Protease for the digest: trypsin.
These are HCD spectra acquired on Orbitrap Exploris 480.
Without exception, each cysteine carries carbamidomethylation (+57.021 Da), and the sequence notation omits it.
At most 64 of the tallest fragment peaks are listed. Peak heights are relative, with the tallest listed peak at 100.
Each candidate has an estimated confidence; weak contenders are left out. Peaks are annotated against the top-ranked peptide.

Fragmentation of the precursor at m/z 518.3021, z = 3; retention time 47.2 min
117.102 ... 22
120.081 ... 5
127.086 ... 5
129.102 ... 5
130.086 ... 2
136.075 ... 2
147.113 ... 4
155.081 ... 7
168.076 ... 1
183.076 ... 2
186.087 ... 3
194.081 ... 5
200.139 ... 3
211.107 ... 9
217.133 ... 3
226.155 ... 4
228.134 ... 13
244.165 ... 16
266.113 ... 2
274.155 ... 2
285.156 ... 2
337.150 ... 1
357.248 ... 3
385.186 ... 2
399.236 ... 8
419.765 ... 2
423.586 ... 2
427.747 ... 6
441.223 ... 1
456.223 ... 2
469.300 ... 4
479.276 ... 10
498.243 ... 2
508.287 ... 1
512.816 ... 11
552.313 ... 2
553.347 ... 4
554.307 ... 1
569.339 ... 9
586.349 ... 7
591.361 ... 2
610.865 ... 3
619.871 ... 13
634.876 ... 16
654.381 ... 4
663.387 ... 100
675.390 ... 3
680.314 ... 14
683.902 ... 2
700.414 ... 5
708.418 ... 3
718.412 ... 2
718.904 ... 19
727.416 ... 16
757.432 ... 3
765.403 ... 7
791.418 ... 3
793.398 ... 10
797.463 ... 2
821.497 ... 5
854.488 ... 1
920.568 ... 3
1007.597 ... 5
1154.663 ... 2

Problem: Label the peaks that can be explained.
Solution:
m/z 663.39: y12^2
m/z 718.90: y13-17^2
m/z 727.42: y13^2
m/z 634.88: y11^2
m/z 228.13: b2
m/z 512.82: y9^2
m/z 211.11: b2-17
m/z 569.34: y5
m/z 155.08: GP internal
m/z 586.35: y10^2
m/z 700.41: PFSVIR internal
m/z 127.09: GP-28 internal
m/z 821.50: y7-17
m/z 1007.60: y9-17
m/z 120.08: immonium F
m/z 654.38: y12-18^2
m/z 469.30: y8^2
m/z 708.42: y6-17
m/z 920.57: y8-17
m/z 186.09: QG internal
m/z 200.14: a2
m/z 285.16: b3
m/z 552.31: y5-17
m/z 423.59: y11^3
m/z 419.77: y7^2
m/z 718.41: y13-18^2
m/z 1154.66: y10-17

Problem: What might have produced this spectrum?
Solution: VQGPFSVIRPPLRS - 0.99